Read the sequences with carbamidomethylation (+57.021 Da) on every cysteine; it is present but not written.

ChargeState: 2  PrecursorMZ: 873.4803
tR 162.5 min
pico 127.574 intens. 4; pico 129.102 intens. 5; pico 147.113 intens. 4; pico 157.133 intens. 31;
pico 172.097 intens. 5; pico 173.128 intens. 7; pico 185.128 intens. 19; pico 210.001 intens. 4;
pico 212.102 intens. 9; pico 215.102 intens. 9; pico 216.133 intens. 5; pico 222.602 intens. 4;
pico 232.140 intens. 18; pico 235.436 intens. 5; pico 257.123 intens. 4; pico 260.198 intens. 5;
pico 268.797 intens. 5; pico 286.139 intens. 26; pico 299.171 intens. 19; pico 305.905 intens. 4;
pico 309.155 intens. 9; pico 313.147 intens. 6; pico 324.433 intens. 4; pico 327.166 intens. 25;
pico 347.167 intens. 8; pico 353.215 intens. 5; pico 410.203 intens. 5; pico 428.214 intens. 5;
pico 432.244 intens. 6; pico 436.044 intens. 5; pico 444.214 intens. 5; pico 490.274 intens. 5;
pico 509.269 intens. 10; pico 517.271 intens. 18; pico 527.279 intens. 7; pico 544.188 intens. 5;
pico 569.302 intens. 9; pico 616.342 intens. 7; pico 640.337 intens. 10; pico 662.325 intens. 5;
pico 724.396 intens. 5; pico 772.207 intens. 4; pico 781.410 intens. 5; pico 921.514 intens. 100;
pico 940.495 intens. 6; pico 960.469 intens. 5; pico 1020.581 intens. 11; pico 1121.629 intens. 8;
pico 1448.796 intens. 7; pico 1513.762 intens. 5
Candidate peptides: {"AINPTQTVPAIAHGDLK": "confident, 99%"}
Mods: none; Precursor error: -0.7 ppm; Explained intensity: 66%; Bonds covered: 10 of 16; Protein: glutathione transferase (TRIADDRAFT_38086, B3S535); Position in protein: 48-64; Order not shown by the fragments: A1-I2, P4-Q6, P9-I11, G14-D15
Annotated peaks:
- 147.11: y1
- 260.20: y2
- 432.24: y4
- 569.30: y5
- 640.34: y6
- 921.51: y9
- 1020.58: y10
- 1121.63: y11
- 724.40: y14++
- 185.13: b2
- 299.17: b3
- 129.10: y1-H2O
- 616.34: y12-H2O++
- 157.13: a2
- 212.10: NP internal
- 286.14: GDL internal
- 309.16: PTQ-H2O internal
- 313.15: NPT internal
- 327.17: PTQ internal
- 353.22: PAIA internal
- 428.21: PTQT internal
- 490.27: PAIAH internal
- 527.28: PTQTV internal

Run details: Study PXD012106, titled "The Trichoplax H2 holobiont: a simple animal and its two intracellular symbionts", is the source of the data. Sample from Trichoplax sp. H2. Sample details: material: whole animals. Protease: trypsin. Instrument: Q Exactive, HCD.